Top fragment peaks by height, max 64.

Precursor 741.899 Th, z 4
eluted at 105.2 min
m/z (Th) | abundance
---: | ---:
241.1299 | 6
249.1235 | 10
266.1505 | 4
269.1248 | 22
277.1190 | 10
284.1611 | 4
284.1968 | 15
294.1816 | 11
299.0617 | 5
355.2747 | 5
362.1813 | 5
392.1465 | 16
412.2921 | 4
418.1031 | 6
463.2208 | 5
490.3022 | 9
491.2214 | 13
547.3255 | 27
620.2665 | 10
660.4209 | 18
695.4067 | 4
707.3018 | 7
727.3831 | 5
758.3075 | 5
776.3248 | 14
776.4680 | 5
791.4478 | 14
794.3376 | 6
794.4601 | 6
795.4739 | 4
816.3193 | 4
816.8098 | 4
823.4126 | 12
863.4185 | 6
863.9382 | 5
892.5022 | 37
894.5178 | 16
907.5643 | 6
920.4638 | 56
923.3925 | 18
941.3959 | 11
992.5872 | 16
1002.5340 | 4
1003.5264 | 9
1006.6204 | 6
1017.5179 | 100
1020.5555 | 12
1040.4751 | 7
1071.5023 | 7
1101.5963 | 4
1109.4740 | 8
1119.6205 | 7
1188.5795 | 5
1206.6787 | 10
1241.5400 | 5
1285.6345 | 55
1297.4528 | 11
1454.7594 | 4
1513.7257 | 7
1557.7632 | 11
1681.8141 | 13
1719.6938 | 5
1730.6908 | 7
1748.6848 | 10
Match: LGLVGPGTVLVADNM[+15.9949]ILPGNPPYAEWVR (90%)
PTMs: oxidation on M15
Elemental formula: C136H214N34O38S
Matched intensity: 37%
Bonds covered: 9 of 27
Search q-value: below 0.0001
Neutral mass: 2963.567 Da
Assigned peaks:
mz,ion
1017.5179,y8
920.4638,y7
1285.6345,y11
269.1248,internal PGN
284.1968,b3
823.4126,y6
907.5643,b10
1006.6204,b11
1188.5795,y10
776.4680,b9-H2O
695.4067,b8

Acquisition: The sample analysed here came from Sordaria macrospora. Sample conditions: strain: R19027 (wild type); genotype: wild type; genome: PRJNA391581; material: mycelium; time: 7 days; medium: BMM liquid medium; method: trypsin digestion, pH 8. The proteins were cleaved with trypsin.